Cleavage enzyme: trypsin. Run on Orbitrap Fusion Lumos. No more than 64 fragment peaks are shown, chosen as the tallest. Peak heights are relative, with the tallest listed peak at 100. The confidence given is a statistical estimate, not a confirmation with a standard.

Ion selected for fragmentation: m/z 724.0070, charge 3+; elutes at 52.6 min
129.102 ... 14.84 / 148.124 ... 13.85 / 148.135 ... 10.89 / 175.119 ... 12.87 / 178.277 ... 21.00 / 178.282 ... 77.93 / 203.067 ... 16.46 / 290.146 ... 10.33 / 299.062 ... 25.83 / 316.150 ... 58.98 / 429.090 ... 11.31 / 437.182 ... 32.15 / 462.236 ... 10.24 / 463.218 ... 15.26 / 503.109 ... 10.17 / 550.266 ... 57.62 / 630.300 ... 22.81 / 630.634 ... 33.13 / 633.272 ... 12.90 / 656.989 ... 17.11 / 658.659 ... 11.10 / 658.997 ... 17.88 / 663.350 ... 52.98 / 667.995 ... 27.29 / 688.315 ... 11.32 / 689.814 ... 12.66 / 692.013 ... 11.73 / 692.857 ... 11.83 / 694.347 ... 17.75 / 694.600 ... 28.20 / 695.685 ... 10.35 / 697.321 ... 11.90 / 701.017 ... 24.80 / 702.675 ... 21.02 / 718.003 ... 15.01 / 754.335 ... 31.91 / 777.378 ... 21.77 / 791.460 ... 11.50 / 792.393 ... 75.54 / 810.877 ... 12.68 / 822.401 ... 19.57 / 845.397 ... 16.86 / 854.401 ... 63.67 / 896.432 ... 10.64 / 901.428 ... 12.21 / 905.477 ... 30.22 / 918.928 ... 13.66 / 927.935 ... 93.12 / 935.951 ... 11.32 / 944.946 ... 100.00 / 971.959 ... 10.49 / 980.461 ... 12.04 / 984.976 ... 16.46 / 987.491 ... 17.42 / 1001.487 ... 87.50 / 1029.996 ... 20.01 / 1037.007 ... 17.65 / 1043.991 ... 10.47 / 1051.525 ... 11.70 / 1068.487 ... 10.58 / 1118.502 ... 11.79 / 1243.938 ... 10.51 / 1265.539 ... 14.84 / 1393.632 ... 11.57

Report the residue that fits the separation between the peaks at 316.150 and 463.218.
Observed 147.068, residue mass 147.068, matched to phenylalanine (F).

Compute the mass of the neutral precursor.
First m/z − 1.00728, then × 3: 2168.999 Da.

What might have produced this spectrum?
SDIFGKEPDEM(ox)LELIM(ox)DR (confidence 99%)

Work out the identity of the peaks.
175.12	y1
203.07	b2
290.15	y2
316.15	b3
437.18	y3
462.24	int(FGKE)
463.22	b4
550.27	y4
633.27	b11++
663.35	y5
688.32	y11-H2O++
689.81	b12++
697.32	y11++
702.68	p-CH4SO+++
718.00	p-H2O+++
754.34	b13++
777.38	b7
792.39	y6
810.88	b14++
822.40	y14-CH4SO++
845.40	y14-H2O++
854.40	y14++
905.48	y7
918.93	y15-H2O++
927.94	y15++
1118.50	b10
1265.54	b11
1393.63	y11